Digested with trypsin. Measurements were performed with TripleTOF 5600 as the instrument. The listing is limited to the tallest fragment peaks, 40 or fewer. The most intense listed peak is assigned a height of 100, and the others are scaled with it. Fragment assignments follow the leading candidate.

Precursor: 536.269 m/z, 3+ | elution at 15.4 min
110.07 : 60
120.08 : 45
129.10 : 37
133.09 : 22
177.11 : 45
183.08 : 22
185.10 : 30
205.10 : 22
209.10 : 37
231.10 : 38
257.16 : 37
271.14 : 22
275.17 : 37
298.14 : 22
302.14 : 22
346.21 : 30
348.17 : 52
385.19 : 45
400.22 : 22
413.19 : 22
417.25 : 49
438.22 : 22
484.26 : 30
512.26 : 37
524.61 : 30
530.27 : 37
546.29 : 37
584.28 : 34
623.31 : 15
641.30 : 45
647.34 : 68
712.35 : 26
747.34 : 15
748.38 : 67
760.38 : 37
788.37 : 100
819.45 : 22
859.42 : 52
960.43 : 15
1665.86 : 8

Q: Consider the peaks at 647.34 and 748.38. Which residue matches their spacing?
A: Gap of 101.04 observed, consistent with residue mass 101.05 for threonine (T).

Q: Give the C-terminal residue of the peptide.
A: Lysine, symbol K.

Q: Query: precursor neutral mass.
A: 1605.785 Da, which is the difference m/z − 1.00728 multiplied by 3.

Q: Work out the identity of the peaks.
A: b7 = 788.37, y6 = 647.34, y7 = 748.38, imm H = 110.07, b8 = 859.42, y4 = 417.25, imm F = 120.08, b6 = 641.30, y2 = 275.17, internal-AH = 209.10, b5 = 512.26, prec-H2O+++ = 530.27, y5 = 546.29, a7 = 760.38, y3 = 346.21, internal-AAQ = 271.14, internal-TEA = 302.14, y4-NH3 = 400.22, b4 = 413.19

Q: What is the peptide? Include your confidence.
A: GFAHVEFATTEAAQK
Confidence: 0.99

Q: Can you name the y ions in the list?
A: y2, y3, y4, y5, y6 and y7.